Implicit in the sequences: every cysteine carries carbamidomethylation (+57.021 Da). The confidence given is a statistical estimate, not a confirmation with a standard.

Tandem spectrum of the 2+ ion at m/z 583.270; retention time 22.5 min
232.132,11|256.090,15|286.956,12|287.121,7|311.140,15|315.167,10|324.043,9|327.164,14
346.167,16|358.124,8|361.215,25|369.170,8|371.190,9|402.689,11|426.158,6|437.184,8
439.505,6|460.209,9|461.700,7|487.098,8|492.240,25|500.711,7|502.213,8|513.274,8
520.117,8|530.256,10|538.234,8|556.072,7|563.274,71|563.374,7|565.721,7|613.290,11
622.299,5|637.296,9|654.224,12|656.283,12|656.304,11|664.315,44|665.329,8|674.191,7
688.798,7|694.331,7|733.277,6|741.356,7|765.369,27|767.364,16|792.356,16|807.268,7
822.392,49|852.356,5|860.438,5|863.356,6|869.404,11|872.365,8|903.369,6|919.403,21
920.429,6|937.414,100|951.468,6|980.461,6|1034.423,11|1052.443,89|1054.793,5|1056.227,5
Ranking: {"LDDGTTAESTR": "confident"}
Modified residues: none
Chemical formula: C45H76N14O22
Protein match: FKBP-type 16 kDa peptidyl-prolyl cis-trans isomerase (fkpB, P0AEM2)
Residues: 19-29
Organism: Escherichia coli
Observed mass: 1164.525 Da
Fragment matches:
232.132,11 ?|256.090,15 ?|286.956,12 ?|287.121,7 ?|311.140,15 ?|315.167,10 ?|324.043,9 ?|327.164,14 ?
346.167,16 y3-17|358.124,8 ?|361.215,25 ?|369.170,8 ?|371.190,9 ?|402.689,11 y8-18^2|426.158,6 ?|437.184,8 ?
439.505,6 ?|460.209,9 y9-18^2|461.700,7 ?|487.098,8 ?|492.240,25 y4|500.711,7 ?|502.213,8 b5|513.274,8 ?
520.117,8 ?|530.256,10 ?|538.234,8 ?|556.072,7 ?|563.274,71 y5|563.374,7 ?|565.721,7 ?|613.290,11 ?
622.299,5 ?|637.296,9 ?|654.224,12 ?|656.283,12 b7-18|656.304,11 ?|664.315,44 y6|665.329,8 ?|674.191,7 ?
688.798,7 ?|694.331,7 ?|733.277,6 ?|741.356,7 ?|765.369,27 y7|767.364,16 ?|792.356,16 ?|807.268,7 ?
822.392,49 y8|852.356,5 ?|860.438,5 ?|863.356,6 ?|869.404,11 ?|872.365,8 b9-18|903.369,6 ?|919.403,21 y9-18
920.429,6 ?|937.414,100 y9|951.468,6 ?|980.461,6 ?|1034.423,11 y10-18|1052.443,89 y10|1054.793,5 ?|1056.227,5 ?

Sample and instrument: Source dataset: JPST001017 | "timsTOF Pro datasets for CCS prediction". Origin (species): Escherichia coli. Recorded for this sample: run type: fraction series; extract: tryptic digest, SCX StageTip fractionation; fraction: SCX fraction 2. Peptides were produced with trypsin as the protease. The instrument in this experiment was timsTOF Pro.